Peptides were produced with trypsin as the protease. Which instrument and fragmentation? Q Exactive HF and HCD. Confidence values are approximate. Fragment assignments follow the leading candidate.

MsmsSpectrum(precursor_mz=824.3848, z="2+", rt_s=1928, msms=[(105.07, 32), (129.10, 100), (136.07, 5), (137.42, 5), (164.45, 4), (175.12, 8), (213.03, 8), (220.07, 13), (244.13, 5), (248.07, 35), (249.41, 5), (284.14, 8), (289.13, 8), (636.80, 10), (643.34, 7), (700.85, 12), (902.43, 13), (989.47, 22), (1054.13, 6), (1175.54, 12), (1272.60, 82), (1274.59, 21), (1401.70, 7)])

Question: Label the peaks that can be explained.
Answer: 175.12: y1 +R; 643.34: y5; 902.43: y8 +GAM; 989.47: y9 +S; 1175.54: y10 +W; 1272.60: y11 +P; 636.80: y11++; 700.85: y12++ +K; 248.07: b2 +SC[+57.0215]; 220.07: a2; 284.14: internal PW; 289.13: internal C[+57.0215]K

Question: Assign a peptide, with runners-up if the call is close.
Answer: SC[+57.0215]KPWSGAMPEIER 0.99

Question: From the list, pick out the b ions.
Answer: b2.

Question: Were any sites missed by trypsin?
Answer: No missed cleavages.